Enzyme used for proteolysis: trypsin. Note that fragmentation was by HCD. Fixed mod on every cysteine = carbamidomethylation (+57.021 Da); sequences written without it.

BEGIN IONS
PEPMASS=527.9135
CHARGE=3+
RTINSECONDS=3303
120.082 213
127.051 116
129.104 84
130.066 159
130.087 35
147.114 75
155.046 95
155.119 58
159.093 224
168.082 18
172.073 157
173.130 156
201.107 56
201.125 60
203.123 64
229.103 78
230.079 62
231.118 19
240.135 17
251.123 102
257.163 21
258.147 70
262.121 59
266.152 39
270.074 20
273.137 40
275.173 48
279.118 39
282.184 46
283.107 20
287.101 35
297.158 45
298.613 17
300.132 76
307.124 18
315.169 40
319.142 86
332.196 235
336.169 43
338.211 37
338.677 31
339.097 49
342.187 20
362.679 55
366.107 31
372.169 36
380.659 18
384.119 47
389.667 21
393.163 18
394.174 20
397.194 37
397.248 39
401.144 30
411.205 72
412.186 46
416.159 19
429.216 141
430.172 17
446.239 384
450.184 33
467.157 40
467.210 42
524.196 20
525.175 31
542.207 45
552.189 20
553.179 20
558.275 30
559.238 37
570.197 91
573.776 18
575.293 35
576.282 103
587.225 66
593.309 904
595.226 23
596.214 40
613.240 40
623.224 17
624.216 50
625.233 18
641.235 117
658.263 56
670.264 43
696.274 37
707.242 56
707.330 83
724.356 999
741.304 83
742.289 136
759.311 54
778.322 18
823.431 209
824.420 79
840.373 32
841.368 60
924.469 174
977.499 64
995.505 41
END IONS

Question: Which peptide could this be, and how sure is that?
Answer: GNDNWATVMFNGQK - 99%

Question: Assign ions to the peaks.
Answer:
| m/z | ion |
|---|---|
| 724.356 | y6 |
| 593.309 | y5 |
| 446.239 | y4 |
| 332.196 | y3 |
| 159.093 | imm(W) |
| 120.082 | imm(F) |
| 924.469 | y8 |
| 172.073 | b2 |
| 173.130 | int TV-CO |
| 429.216 | y4-NH3 |
| 742.289 | b7-NH3 |
| 641.235 | b6-NH3 |
| 576.282 | y5-NH3 |
| 251.123 | int MF-CO |
| 155.046 | b2-NH3 |
| 570.197 | b5-NH3 |
| 319.142 | int FNG |
| 129.104 | y1-H2O |
| 741.304 | b7-H2O |
| 707.330 | y6-NH3 |
| 300.132 | int NGQ |
| 147.114 | y1 |
| 258.147 | y2-NH3 |
| 587.225 | b5 |
| 203.123 | int VM-CO |
| 977.499 | y9-H2O |
| 230.079 | int ND |
| 201.125 | int TV |
| 262.121 | int FN |
| 658.263 | b6 |
| 362.679 | y6 2+ |
| 759.311 | b7 |
| 275.173 | y2 |
| 384.119 | b4-NH3 |
| 297.158 | y5 2+ |
| 995.505 | y9 |
| 315.169 | y3-NH3 |
| 279.118 | int MF |
| 372.169 | int NWA |
| 287.101 | b3 |
| 130.087 | y1-NH3 |
| 450.184 | int MFNG |
| 840.373 | b8-H2O |
| 401.144 | b4 |
| 257.163 | y2-H2O |
| 270.074 | b3-NH3 |
| 416.159 | int DNW |
| 231.118 | int VM |
| 393.163 | int MFN |

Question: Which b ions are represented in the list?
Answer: b2, b3, b4, b5, b6 and b7.

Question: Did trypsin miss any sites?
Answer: No site was missed.